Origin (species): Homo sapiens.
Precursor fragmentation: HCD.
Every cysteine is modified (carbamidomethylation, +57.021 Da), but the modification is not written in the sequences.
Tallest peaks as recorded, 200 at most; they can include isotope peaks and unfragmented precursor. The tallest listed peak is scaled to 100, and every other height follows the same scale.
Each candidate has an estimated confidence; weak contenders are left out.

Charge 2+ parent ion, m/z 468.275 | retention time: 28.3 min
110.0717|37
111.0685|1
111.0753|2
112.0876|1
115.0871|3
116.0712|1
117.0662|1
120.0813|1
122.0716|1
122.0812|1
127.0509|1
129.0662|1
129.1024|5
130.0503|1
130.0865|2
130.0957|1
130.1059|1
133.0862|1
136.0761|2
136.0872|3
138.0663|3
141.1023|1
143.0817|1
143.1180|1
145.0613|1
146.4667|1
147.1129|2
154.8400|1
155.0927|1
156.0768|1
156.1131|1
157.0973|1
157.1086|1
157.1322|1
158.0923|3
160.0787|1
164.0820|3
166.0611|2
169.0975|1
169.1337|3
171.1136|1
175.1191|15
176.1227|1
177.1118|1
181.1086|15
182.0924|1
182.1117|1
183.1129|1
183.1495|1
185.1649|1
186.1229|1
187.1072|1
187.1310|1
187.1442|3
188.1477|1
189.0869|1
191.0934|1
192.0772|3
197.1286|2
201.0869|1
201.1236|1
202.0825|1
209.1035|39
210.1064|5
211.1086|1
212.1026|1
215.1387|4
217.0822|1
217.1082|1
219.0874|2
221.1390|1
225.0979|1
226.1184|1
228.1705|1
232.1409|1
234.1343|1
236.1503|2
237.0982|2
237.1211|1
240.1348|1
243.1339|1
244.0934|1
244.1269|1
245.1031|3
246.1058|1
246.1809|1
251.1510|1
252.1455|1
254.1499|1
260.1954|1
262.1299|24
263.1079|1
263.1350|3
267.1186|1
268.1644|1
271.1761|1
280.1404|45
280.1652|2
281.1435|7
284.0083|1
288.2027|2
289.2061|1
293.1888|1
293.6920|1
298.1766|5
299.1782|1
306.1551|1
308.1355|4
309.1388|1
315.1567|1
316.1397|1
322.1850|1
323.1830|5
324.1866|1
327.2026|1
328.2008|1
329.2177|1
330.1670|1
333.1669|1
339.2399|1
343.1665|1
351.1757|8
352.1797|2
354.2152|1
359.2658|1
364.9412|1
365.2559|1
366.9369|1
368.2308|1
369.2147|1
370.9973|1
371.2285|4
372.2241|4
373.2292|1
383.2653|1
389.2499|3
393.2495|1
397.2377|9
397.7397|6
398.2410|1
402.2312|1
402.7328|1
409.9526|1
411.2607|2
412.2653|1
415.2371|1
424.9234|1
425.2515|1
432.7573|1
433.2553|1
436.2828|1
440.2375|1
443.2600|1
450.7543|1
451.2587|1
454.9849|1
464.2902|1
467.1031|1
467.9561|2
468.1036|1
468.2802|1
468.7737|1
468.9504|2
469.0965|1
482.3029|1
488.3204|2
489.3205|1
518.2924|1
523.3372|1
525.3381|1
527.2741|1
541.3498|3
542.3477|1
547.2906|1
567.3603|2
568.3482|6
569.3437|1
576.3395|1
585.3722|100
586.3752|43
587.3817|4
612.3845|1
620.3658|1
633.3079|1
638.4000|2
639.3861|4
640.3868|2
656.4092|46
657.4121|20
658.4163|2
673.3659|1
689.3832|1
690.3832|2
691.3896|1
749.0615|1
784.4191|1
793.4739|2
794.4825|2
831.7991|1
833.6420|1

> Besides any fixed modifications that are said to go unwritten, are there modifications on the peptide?
The answer is no.

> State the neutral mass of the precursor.
It comes to 934.535 Da, via (m/z − 1.00728) × 2.

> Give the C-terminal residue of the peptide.
Arginine [R].

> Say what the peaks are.
110.0717: immonium H | 111.0753: immonium H isotope | 112.0876: immonium R-NH3 | 115.0871: a2 | 141.1023: internal AP-CO | 143.0817: b2 | 157.1086: y1-H2O | 158.0923: y1-NH3 | 169.0975: internal AP | 169.1337: internal PV-CO | 175.1191: y1 | 176.1227: y1 isotope | 181.1086: internal AH-CO | 182.1117: internal AH-CO isotope | 183.1129: internal VT-H2O | 187.1442: internal TL-CO | 188.1477: internal TL-CO isotope | 197.1286: internal PV | 201.1236: internal VT | 209.1035: internal AH | 210.1064: internal AH isotope | 211.1086: internal AH 2nd isotope | 215.1387: internal TL | 236.1503: y4-NH3^2 | 252.1455: a3 | 262.1299: b3-H2O | 263.1350: b3-H2O isotope | 268.1644: internal APV | 271.1761: y2-NH3 | 280.1404: b3 | 280.1652: internal PVT-H2O | 281.1435: b3 isotope | 288.2027: y2 | 289.2061: y2 isotope | 293.1888: y5^2 | 293.6920: y5^2 isotope | 298.1766: internal PVT | 299.1782: internal PVT isotope | 306.1551: internal HAP | 323.1830: a4 | 324.1866: a4 isotope | 333.1669: b4-H2O | 351.1757: b4 | 352.1797: b4 isotope | 369.2147: internal APVT | 372.2241: y3-NH3 | 373.2292: y3-NH3 isotope | 389.2499: y3 | 397.2377: y7^2 | 397.7397: y7^2 isotope | 398.2410: y7^2 2nd isotope | 411.2607: internal PVTL | 412.2653: internal PVTL isotope | 432.7573: y8^2 | 433.2553: y8^2 isotope | 488.3204: y4 | 489.3205: y4 isotope | 567.3603: y5-H2O | 568.3482: y5-NH3 | 585.3722: y5 | 586.3752: y5 isotope | 587.3817: y5 2nd isotope | 638.4000: y6-H2O | 639.3861: y6-NH3 | 640.3868: y6-NH3 isotope | 656.4092: y6 | 657.4121: y6 isotope | 658.4163: y6 2nd isotope | 793.4739: y7 | 794.4825: y7 isotope

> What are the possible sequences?
AAHAPVTLR
Certainty: 99%
Close rivals: n/a

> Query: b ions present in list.
b2, b3 and b4.